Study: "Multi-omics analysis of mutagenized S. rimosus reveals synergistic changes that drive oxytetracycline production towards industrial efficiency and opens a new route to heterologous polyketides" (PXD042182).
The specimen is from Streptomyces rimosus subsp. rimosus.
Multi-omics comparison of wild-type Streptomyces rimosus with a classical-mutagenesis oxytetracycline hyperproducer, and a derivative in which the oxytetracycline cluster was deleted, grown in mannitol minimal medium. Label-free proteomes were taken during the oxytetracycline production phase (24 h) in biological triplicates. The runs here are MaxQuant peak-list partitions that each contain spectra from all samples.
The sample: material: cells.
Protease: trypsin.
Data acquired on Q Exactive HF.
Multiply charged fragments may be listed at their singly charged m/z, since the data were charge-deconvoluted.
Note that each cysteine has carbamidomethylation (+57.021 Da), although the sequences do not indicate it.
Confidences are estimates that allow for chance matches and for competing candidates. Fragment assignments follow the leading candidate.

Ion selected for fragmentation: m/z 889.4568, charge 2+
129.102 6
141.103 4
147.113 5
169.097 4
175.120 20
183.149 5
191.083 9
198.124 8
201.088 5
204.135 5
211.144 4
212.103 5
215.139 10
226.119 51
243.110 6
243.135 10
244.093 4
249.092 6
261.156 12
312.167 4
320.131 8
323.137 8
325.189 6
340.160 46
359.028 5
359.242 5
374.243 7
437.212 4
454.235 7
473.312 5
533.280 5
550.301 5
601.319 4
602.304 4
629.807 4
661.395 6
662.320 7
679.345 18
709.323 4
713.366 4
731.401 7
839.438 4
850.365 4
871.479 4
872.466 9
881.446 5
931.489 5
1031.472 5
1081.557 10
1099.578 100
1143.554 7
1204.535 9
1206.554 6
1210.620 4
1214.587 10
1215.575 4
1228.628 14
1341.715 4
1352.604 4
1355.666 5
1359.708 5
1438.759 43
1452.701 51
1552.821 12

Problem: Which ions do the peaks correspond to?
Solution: 129.10 (y1-H2O) | 141.10 (int(PA-CO)) | 147.11 (y1) | 169.10 (int(PA)) | 183.15 (int(PL-CO)) | 198.12 (a2) | 204.14 (y2) | 211.14 (int(PL)) | 212.10 (int(NP)) | 215.14 (int(LE-CO)) | 226.12 (b2) | 243.11 (int(QN)) | 243.14 (int(LE)) | 244.09 (int(NE)) | 261.16 (y3) | 312.17 (a3) | 323.14 (b3-NH3) | 325.19 (int(NPL)) | 340.16 (b3) | 374.24 (y4) | 437.21 (b4) | 454.24 (int(NPLE)) | 473.31 (y5) | 533.28 (b5-NH3) | 550.30 (b5) | 662.32 (b6-NH3) | 679.35 (b6) | 931.49 (y9) | 1081.56 (y11-H2O) | 1099.58 (y11) | 1210.62 (y12-H2O) | 1228.63 (y12) | 1341.72 (y13) | 1438.76 (y14) | 1552.82 (y15)

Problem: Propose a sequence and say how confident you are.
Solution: PQNPLEPANTNEVLGGK 99%